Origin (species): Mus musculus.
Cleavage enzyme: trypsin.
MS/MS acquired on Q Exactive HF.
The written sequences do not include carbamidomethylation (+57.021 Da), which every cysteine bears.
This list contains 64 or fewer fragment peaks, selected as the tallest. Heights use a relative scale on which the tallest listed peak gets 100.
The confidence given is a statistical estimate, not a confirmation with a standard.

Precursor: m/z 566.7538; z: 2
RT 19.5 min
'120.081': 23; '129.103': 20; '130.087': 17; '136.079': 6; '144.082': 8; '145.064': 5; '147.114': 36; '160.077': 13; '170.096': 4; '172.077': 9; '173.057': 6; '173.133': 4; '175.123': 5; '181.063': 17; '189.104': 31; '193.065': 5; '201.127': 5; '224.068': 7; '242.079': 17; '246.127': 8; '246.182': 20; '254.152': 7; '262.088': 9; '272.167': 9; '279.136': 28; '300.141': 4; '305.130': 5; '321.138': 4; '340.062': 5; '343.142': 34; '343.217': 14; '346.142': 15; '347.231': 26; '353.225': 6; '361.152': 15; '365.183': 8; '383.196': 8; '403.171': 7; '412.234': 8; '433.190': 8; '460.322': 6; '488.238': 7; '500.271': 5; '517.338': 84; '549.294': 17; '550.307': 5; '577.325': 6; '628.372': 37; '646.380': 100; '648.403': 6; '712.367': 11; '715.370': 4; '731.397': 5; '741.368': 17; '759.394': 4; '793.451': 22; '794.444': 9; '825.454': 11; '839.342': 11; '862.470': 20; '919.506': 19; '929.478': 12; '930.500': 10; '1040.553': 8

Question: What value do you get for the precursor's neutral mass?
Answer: Result 1131.493 Da; calc: (m/z − 1.00728) × 2.

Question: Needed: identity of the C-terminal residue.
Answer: Lysine (K).

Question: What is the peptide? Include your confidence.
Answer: DGS[Phospho]FEGLTVK (confidence 99%)

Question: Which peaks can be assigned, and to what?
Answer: Imm-F at 120.081, y1-H2O at 129.103, y1-NH3 at 130.087, a2 at 145.064, y1 at 147.114, b2 at 173.057, b3-H3PO4 at 242.079, y2 at 246.182, y3 at 347.231, y5 at 517.338, y6-H2O at 628.372, y6 at 646.380, y7 at 793.451, y8-H3PO4 at 862.470

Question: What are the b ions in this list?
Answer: b2.

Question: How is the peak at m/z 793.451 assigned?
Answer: The peak at m/z 793.451 comes from y7, that is, the last 7 residues (FEGLTVK), charge 1+.

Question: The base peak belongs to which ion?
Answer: m/z 646.380: y6, the last 6 residues (EGLTVK), charge 1+.